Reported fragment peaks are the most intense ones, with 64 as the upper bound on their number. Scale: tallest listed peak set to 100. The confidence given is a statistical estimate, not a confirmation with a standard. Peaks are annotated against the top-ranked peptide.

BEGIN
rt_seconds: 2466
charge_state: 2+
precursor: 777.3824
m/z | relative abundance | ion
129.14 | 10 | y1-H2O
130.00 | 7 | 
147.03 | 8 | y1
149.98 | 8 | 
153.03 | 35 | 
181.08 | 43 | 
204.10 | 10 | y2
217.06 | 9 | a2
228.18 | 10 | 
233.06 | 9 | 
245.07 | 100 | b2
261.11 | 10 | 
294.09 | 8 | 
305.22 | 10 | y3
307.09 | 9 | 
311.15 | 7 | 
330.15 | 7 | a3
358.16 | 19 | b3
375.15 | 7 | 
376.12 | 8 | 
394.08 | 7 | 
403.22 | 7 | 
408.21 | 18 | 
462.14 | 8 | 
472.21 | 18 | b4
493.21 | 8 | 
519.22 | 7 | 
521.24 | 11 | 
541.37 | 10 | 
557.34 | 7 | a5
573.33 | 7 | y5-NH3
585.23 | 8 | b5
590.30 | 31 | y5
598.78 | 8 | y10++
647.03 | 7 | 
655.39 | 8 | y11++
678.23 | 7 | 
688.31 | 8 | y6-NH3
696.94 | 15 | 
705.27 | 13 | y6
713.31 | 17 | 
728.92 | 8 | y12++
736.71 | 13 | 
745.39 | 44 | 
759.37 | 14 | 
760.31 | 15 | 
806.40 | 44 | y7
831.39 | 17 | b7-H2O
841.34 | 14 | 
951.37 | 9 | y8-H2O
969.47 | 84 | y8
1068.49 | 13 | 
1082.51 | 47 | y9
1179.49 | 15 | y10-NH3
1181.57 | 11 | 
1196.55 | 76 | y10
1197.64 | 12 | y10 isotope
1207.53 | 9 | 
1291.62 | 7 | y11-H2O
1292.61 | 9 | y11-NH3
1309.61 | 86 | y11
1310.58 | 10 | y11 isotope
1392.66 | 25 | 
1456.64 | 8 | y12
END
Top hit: PM(+15.99)INLYTDRETGK
Confidence in the match: 99%
Also possible: none in contention
Elemental formula: C66H108N18O23S; Monoisotopic mass: 1552.7555 Da; Explained intensity: 62%; Bond coverage: 11 of 12; From protein: RNA-binding protein FUS (FUS, P35637); Observed mass: 1552.750 Da; Specificity: one end was not made by the enzyme; Order not fixed by the main ion series: R9-E10

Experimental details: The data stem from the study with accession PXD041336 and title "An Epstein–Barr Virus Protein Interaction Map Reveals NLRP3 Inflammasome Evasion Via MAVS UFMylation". Organism(s): Homo sapiens. Sample conditions: strain: P3HR-1 ZHT/RHT (Burkitt lymphoma B cell line, type II EBV); material: cells; genotype: doxycycline-inducible HA-tagged EBV ORF; treatment: lytic induction (4-hydroxytamoxifen 400 nM and sodium butyrate 500 µM) plus doxycycline 5 µg/ml bait induction; time: 24 h lytic induction, 15 h doxycycline; medium: RPMI-1640 with 10% FBS; extract: anti-HA affinity purification, HA peptide elution. enzyme=trypsin. The instrument was Orbitrap Fusion Lumos, and the fragmentation method was HCD. Fragment tolerance: 0.5 m/z.